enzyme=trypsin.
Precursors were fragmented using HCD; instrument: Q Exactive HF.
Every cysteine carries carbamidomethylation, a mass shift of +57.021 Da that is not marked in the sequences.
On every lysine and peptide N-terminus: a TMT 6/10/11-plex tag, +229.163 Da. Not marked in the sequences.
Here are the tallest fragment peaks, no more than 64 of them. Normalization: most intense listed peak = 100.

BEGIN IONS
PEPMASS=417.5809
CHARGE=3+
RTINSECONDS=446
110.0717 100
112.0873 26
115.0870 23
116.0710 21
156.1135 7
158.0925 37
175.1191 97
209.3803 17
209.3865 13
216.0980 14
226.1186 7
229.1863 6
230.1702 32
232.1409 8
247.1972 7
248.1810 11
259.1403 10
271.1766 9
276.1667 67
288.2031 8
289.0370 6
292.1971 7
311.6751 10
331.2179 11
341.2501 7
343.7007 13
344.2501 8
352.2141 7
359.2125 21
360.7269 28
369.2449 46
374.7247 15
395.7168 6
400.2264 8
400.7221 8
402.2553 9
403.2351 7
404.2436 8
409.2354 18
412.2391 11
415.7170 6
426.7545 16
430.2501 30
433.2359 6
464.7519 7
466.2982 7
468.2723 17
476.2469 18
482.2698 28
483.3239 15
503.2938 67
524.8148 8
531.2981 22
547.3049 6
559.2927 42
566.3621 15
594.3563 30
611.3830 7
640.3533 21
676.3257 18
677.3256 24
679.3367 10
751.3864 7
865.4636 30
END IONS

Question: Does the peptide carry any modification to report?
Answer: None.

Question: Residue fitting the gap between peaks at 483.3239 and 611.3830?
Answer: Measured gap 128.0591 versus residue mass 128.0586: a match to glutamine (Q).

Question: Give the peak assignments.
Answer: 175.1191: y1 | 288.2031: y2 | 503.2938: y4 | 640.3533: y5 | 865.4636: y7 | 433.2359: y7^2+ | 483.3239: b2 | 611.3830: b3 | 374.7247: b4^2+ | 482.2698: b6^2+ | 158.0925: y1-17 | 271.1766: y2-17 | 311.6751: y5-18^2+ | 751.3864: y6-17 | 466.2982: b2-17 | 594.3563: b3-17 | 409.2354: b5-18^2+ | 216.0980: internal-SQ | 226.1186: internal-PQ | 110.0717: immonium H | 112.0873: immonium R-17 | 230.1702: cleaved tag

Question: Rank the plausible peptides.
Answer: RPQHSQLR (confident, 99%)

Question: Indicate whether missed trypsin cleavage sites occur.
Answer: Missed sites: 0.